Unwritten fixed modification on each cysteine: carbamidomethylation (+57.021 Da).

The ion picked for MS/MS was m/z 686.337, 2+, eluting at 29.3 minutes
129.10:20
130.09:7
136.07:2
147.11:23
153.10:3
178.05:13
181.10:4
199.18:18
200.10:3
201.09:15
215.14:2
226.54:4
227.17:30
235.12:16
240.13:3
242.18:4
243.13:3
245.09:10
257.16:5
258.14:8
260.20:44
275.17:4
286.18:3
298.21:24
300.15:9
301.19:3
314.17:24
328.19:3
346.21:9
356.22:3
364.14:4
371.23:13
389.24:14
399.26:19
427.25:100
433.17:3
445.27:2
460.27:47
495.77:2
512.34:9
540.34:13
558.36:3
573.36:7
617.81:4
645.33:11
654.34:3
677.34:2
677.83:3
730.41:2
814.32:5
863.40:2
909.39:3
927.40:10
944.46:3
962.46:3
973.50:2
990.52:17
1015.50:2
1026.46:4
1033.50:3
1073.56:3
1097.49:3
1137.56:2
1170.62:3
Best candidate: HPM(ox)PYGDLVAQK (high, 99%)
PTMs: oxidation on M3; Molecular formula: C61H94N16O18S; Calculated mass: 1370.6653 Da; Explained intensity: 29%; Bond coverage: 9 of 11; Source protein: GTPase (Ferpe_0985, H9UC52); Protein positions: 159-170
Fragment assignments:
129.10:20 y1-H2O
130.09:7 y1-NH3
136.07:2 Y immonium
147.11:23 y1
153.10:3 ?
178.05:13 ?
181.10:4 ?
199.18:18 ?
200.10:3 ?
201.09:15 ?
215.14:2 ?
226.54:4 ?
227.17:30 ?
235.12:16 b2
240.13:3 ?
242.18:4 ?
243.13:3 ?
245.09:10 ?
257.16:5 y2-H2O
258.14:8 y2-NH3
260.20:44 ?
275.17:4 y2
286.18:3 ?
298.21:24 ?
300.15:9 ?
301.19:3 ?
314.17:24 ?
328.19:3 y6-H2O^2+
346.21:9 y3
356.22:3 ?
364.14:4 b3-H2O
371.23:13 ?
389.24:14 ?
399.26:19 ?
427.25:100 ?
433.17:3 int(PYGD)
445.27:2 y4
460.27:47 ?
495.77:2 y9^2+
512.34:9 ?
540.34:13 ?
558.36:3 y5
573.36:7 ?
617.81:4 y11^2+
645.33:11 ?
654.34:3 p-CH4SO^2+
677.34:2 ?
677.83:3 p-NH3^2+
730.41:2 y7
814.32:5 b7
863.40:2 b8-CH4SO
909.39:3 b8-H2O
927.40:10 b8
944.46:3 ?
962.46:3 b9-CH4SO
973.50:2 y9-NH3
990.52:17 y9
1015.50:2 ?
1026.46:4 b9
1033.50:3 b10-CH4SO
1073.56:3 y10-CH4SO
1097.49:3 b10
1137.56:2 y10
1170.62:3 y11-CH4SO

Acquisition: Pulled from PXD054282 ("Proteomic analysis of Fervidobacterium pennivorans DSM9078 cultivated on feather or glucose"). The sample was prepared from Fervidobacterium pennivorans DSM 9078. Sample details: strain: DSM 9078; genome: CP003260. The peptides come from proteins digested with trypsin. For these measurements the instrument was Orbitrap Exploris 480.